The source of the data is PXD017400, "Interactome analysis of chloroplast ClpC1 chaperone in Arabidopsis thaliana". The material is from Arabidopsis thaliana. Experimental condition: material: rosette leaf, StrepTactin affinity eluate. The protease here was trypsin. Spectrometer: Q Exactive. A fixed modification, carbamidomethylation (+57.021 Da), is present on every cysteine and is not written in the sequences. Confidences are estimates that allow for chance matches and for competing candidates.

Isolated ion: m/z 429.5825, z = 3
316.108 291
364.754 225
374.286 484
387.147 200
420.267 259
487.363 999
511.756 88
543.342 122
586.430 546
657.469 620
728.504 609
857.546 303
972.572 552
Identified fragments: {"487.363": "y4", "586.430": "y5 +V", "657.469": "y6 +A", "728.504": "y7 +A", "364.754": "y7^2+", "857.546": "y8 +E", "972.572": "y9 +D", "543.342": "y10^2+ +L", "420.267": "y8-H2O^2+"}
Match: NSLDEAAVLVKK
Estimated probability: 99%
Chemical formula: C56H99N15O19
Theoretical neutral mass: 1285.7242 Da
Precursor mass error: +1.2 ppm
Matched intensity: 80%
Backbone bonds with an ion: 7 of 11
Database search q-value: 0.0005
Precursor neutral mass: 1285.726 Da
Residues whose order the peaks leave open: N1-S2, L9-K12